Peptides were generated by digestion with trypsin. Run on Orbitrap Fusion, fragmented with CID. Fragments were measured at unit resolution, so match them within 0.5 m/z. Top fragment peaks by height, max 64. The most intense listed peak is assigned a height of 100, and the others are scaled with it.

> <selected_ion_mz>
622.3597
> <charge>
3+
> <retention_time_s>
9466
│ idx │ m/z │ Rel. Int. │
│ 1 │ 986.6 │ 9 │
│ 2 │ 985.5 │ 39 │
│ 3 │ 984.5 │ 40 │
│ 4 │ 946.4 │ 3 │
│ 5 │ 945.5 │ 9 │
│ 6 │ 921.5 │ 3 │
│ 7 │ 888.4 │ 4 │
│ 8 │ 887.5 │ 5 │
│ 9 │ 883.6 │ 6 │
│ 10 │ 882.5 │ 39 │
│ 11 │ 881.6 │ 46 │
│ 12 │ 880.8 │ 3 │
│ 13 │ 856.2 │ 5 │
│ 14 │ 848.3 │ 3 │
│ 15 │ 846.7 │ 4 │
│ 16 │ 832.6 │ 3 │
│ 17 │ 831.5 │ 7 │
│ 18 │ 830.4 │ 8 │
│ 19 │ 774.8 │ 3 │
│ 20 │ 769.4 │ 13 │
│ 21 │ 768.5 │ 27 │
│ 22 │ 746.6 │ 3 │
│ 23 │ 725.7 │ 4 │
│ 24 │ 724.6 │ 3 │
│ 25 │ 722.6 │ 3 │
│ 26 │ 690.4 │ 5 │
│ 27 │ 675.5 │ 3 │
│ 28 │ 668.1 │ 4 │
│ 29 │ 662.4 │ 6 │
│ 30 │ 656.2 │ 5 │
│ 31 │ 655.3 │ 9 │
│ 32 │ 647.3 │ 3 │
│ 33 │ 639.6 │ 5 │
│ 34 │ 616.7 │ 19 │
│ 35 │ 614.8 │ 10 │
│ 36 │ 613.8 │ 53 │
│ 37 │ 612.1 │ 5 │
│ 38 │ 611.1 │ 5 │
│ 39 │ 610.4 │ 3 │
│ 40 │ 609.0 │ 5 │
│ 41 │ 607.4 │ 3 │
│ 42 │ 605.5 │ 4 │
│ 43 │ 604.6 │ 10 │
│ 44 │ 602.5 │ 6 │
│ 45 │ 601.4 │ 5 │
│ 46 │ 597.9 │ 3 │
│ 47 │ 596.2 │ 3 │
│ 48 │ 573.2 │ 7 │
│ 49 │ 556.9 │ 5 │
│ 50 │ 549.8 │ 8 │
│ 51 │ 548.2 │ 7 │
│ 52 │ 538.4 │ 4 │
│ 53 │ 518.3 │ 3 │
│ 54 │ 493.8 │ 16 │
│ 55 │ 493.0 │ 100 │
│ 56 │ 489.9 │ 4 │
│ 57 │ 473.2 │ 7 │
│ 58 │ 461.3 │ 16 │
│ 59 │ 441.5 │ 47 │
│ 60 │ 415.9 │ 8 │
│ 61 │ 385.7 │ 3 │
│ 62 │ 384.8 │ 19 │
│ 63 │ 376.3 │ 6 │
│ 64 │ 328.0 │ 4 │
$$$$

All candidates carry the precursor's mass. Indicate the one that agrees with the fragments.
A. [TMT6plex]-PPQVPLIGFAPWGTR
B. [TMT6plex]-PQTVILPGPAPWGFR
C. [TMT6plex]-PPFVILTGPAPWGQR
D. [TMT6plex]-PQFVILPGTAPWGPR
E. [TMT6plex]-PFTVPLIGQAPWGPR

Selected: B, [TMT6plex]-PQTVILPGPAPWGFR. A count of matched b and y ions gives 3 for A, 10 for B, 2 for C, 3 for D and 4 for E.

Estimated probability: 99%
Interpreted peaks: 384.8 is b5²⁺, 441.5 is b6²⁺, 493.0 is y9²⁺, 518.3 is b8²⁺, 616.7 is prec-H2O³⁺, 655.3 is b4 or y12²⁺, 662.4 is y5, 768.5 is b5, 769.4 is b5 isotope, 830.4 is y7, 881.6 is b6, 887.5 is y8, 984.5 is y9